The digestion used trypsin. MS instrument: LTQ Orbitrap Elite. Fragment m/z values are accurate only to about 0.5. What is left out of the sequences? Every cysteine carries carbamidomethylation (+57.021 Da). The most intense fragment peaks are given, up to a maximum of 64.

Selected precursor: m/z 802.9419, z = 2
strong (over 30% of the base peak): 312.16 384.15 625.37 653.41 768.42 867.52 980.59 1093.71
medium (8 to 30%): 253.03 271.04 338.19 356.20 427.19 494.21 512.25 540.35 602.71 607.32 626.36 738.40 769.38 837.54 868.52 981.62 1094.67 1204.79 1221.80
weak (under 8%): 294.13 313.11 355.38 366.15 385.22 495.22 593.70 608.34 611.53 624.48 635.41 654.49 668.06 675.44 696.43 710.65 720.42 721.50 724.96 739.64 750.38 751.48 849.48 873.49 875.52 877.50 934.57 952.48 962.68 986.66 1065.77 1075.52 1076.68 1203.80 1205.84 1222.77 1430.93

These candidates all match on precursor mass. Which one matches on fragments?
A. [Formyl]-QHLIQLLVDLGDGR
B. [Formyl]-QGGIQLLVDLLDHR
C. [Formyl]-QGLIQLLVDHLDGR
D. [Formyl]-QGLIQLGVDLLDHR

Option B, [Formyl]-QGGIQLLVDLLDHR.

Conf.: 90%
Marked peaks:
- b3-H2O, 253.03
- b3, 271.04
- y2-H2O, 294.13
- y2, 312.16
- a4, 356.20
- b4-H2O, 366.15
- b4, 384.15
- b4 iso1, 385.22
- y3, 427.19
- b5-H2O, 494.21
- b5, 512.25
- y4, 540.35
- b6-H2O, 607.32
- y10++, 611.53
- b6, 625.37
- b6 iso1, 626.36
- y5-H2O, 635.41
- y5, 653.41
- y5 iso1, 654.49
- y11++, 668.06
- y12++, 696.43
- b7-H2O, 720.42
- y13++, 724.96
- b7, 738.40
- y6-H2O, 750.38
- y6, 768.42
- y6 iso1, 769.38
- b8, 837.54
- y7-H2O, 849.48
- y7, 867.52
- y7 iso1, 868.52
- b9-H2O, 934.57
- b9, 952.48
- y8-H2O, 962.68
- y8, 980.59
- y8 iso1, 981.62
- b10, 1065.77
- y9, 1093.71
- y9 iso1, 1094.67
- y10-H2O, 1203.80
- y10-NH3, 1204.79
- y10-NH3 iso1, 1205.84
- y10, 1221.80
- y10 iso1, 1222.77